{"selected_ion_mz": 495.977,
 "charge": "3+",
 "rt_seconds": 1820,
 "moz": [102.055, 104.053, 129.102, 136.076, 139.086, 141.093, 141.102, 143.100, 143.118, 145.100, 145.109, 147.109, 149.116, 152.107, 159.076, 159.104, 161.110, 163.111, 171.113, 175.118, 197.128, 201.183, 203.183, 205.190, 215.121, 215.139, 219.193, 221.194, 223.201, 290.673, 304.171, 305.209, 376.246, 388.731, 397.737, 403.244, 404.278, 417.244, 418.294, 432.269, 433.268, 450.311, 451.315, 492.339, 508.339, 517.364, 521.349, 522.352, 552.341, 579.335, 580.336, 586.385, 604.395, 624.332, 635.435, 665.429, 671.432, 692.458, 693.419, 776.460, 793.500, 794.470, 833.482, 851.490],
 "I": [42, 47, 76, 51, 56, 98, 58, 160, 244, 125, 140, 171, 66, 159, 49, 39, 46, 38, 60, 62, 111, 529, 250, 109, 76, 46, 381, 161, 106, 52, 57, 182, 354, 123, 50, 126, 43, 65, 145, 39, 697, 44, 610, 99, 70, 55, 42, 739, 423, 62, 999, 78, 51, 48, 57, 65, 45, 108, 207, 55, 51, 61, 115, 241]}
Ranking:
* [+304.2054]-AGFLTGIAK[+304.2054] [0.99]
Modifications: an iTRAQ 8-plex tag on the N-terminus and an iTRAQ 8-plex tag on K9
Calculated mass: 1484.9176 Da
Intensity explained: 56%
Bonds covered: 8 of 8
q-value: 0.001
Species: Microcystis aeruginosa
What each peak is:
  143.118 internal GI-CO
  159.076 internal TG
  171.113 internal GI
  197.128 internal LT-H2O
  215.139 internal LT
  305.209 tag ion
  376.246 b1
  433.268 b2
  451.315 y1
  522.352 y2
  552.341 a3
  580.336 b3
  635.435 y3
  665.429 a4
  692.458 y4
  693.419 b4
  776.460 b5-H2O
  793.500 y5
  794.470 b5
  833.482 b6-H2O
  851.490 b6

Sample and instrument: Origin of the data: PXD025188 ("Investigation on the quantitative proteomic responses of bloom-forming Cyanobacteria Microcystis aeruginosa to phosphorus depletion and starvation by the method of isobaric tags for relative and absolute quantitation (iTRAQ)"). Taxonomy: Microcystis aeruginosa. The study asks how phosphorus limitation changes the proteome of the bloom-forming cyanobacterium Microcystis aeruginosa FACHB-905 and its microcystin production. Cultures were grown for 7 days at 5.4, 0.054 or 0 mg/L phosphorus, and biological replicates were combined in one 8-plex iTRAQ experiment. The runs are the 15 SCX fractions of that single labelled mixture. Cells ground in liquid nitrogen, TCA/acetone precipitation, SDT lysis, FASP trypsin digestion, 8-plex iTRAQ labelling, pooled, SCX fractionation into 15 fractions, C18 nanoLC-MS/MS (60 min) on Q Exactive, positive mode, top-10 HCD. The sample: strain: FACHB-905; material: cells; medium: BG-11 with varied phosphorus; time: 7 days; mixed conditions: phosphorus 5.4 mg/L (2 replicates), 0.054 mg/L (3 replicates), 0 mg/L (3 replicates); fraction: SCX fraction 6. The protease here was trypsin. Setup: Q Exactive HF, HCD.